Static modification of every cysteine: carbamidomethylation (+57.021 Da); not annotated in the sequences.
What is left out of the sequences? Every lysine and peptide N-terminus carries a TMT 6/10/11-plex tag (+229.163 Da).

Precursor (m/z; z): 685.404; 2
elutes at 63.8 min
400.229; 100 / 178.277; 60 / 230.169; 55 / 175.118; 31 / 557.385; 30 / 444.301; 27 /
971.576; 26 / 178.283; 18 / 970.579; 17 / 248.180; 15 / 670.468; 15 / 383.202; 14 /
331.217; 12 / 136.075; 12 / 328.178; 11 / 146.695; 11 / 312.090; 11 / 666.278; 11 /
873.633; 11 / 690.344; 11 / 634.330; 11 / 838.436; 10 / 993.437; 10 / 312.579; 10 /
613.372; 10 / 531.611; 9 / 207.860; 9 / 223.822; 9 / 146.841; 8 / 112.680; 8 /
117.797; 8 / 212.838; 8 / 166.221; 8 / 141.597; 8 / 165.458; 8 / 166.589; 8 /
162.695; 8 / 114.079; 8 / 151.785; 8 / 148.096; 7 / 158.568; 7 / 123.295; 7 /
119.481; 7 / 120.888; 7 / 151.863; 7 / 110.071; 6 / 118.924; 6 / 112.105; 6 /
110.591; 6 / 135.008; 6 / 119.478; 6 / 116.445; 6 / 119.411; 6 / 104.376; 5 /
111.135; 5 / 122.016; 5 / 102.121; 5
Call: TLIIQGDPGAR
ID confidence: 0.99
PTMs: only the fixed ones | Chemical formula: C57[13C]4H105N16[15N]O18 | Theoretical neutral mass: 1368.7928 Da | Backbone bonds with an ion: 6 of 10 | Cleavage: one end was not made by the enzyme | Residues the ladder does not order: Q5-D7, P8-A10
What each peak is: y4 400.23; whole tag 230.17; y1 175.12; b3 557.39; b2 444.30; b7 970.58; b4 670.47; y4-NH3 383.20; b1 331.22

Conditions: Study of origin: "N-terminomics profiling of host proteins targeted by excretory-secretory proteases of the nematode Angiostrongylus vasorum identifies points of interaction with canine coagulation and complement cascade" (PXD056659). Organisms in this study: Canis lupus familiaris and Angiostrongylus vasorum. The study asks which canine blood proteins are cleaved by excretory/secretory proteins (ESP, containing proteases) of the nematode Angiostrongylus vasorum. Plasma and serum from 5 healthy dogs were incubated with ESP or PBS. N-terminal peptides were enriched by TAILS with TMT10plex labelling, so each run holds all 10 samples of one material, injected in technical triplicate. Conditions of this sample: material: serum; health: healthy; tmt channels: Angiostrongylus vasorum ESP-treated and PBS control, 5 dogs each; extract: post-polymer N-terminal peptides (TAILS). The sample was digested using trypsin. The measurements used Orbitrap Fusion Lumos as the mass spectrometer and HCD for fragmentation.